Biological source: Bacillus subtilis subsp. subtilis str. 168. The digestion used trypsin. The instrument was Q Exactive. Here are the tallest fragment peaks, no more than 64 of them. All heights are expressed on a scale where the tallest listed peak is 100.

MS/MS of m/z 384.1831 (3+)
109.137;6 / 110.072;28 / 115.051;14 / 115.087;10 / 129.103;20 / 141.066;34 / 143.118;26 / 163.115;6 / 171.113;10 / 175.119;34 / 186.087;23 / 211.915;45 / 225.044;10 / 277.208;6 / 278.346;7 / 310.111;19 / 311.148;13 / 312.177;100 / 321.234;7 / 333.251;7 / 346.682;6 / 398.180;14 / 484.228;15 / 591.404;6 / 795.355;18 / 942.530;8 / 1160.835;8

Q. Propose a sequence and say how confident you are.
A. GGAAVSSHGDHR
Confidence: confident

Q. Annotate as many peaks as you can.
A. Imm-H at 110.072, b2 at 115.051, int(AV-28) at 143.118, int(AV) at 171.113, y1 at 175.119, b3 at 186.087, y5^2 at 311.148, y2 at 312.177, y7^2 at 398.180, y4 at 484.228, y7 at 795.355

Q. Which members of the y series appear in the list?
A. y1, y2, y4, y5 and y7.

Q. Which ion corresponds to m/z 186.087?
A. The annotation at m/z 186.087 is b3, which stands for the first 3 residues (GGA), charge 1+.

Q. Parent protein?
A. 3-phosphoshikimate 1-carboxyvinyltransferase (aroA, P20691), residues 375 to 386.

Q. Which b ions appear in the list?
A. b2 and b3.